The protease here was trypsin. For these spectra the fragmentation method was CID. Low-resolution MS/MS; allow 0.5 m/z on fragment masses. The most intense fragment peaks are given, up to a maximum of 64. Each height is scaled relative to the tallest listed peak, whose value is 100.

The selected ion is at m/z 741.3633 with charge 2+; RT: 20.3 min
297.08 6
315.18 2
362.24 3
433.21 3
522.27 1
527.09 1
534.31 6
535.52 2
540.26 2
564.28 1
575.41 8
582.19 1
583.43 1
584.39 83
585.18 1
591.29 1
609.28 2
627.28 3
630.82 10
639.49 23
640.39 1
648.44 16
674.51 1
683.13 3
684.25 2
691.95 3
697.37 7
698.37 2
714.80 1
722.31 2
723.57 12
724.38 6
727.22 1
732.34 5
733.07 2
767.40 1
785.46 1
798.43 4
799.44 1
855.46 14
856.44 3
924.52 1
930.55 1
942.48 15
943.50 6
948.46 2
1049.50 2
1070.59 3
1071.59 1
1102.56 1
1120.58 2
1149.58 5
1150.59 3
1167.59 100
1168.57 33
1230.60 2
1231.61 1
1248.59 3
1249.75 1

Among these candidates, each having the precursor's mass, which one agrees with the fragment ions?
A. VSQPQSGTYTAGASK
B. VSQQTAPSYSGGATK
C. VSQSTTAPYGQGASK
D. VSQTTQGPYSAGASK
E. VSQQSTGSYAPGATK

Select A (VSQPQSGTYTAGASK). Matches (b and y ions) = 21 for A, 9 for B, 8 for C, 12 for D and 6 for E.

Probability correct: 0.99
Fragment annotation:
b3-H2O: 297.08
b3: 315.18
y4: 362.24
y5: 433.21
y6: 534.31
b5: 540.26
y12-H2O 2+: 575.41
y12 2+: 584.39
b6: 627.28
y13-H2O 2+: 639.49
y13 2+: 648.44
y14 2+: 691.95
y7: 697.37
y7 13C: 698.37
p-H2O 2+: 732.34
y8: 798.43
y8 13C: 799.44
y9: 855.46
y9 13C: 856.44
y10: 942.48
y10 13C: 943.50
y11: 1070.59
y11 13C: 1071.59
b11: 1120.58
y12: 1167.59
y12 13C: 1168.57
b13: 1248.59
b13 13C: 1249.75